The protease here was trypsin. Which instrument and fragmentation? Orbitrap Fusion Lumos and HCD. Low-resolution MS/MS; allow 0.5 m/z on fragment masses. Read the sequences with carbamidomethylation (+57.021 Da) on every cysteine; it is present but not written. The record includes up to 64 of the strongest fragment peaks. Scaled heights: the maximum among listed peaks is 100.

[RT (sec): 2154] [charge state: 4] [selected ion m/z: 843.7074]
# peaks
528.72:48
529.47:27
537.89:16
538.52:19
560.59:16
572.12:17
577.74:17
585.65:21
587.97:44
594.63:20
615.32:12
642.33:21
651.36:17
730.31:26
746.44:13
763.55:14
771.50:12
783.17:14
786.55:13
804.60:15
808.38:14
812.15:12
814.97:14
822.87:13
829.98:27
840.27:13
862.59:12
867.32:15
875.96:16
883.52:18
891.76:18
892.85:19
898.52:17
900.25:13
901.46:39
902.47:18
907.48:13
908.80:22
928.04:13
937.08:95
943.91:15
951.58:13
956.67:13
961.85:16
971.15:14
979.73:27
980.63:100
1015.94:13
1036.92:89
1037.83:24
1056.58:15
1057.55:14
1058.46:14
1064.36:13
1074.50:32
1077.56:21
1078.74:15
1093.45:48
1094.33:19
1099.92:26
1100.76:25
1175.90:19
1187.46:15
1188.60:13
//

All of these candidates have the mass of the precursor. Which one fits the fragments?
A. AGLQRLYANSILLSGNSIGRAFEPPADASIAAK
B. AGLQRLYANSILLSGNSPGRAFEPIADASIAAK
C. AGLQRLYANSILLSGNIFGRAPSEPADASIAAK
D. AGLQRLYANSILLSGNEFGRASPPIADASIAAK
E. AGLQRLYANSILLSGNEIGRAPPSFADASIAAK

E

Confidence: very strong
Fragment matches: b10(2+) (537.89), y12(2+) (587.97), y8 (746.44), y16(2+) (786.55), b17(2+) (901.46), y10 (980.63), y21(2+) (1036.92), b10-18 (1056.58), b20(2+) (1064.36), b10 (1074.50), y11 (1077.56), y11 13C (1078.74), y22(2+) (1093.45), b21(2+) (1099.92)